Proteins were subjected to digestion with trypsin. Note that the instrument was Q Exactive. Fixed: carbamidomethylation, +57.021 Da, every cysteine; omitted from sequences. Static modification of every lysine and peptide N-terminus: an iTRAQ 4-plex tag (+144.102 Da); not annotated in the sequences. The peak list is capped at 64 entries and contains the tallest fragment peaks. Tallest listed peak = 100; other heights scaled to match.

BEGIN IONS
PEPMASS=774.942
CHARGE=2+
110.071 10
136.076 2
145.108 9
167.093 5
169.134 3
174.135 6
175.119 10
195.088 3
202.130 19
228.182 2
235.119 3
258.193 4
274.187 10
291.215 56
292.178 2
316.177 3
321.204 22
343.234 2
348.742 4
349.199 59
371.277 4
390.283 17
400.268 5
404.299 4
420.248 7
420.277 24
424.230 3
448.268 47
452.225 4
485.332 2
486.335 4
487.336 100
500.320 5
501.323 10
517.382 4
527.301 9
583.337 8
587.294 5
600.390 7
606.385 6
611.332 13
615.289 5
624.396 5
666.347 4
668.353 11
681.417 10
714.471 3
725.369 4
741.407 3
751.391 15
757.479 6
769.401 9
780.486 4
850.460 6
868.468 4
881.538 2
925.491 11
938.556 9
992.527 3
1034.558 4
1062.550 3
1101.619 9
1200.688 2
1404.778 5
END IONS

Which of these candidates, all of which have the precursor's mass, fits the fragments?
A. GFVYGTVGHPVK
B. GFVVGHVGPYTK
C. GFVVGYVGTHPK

A.

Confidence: 99%
Peak annotations: y1 = 291.215; y2 = 390.283; y3 = 487.336; y4 = 624.396; y5 = 681.417; y6 = 780.486; y7 = 881.538; y8 = 938.556; y9 = 1101.619; y10 = 1200.688; b1 = 202.130; b2 = 349.199; b3 = 448.268; b4 = 611.332; b5 = 668.353; b6 = 769.401; b7 = 868.468; b8 = 925.491; b9 = 1062.550; y1-NH3 = 274.187; y4-H2O = 606.385; b6-H2O = 751.391; b7-H2O = 850.460; a1 = 174.135; a2 = 321.204; a3 = 420.277; a4 = 583.337; a6 = 741.407; a9 = 1034.558; internal GH-CO = 167.093; internal GH = 195.088; internal HP = 235.119; imm. H = 110.071; imm. Y = 136.076; intact tag = 145.108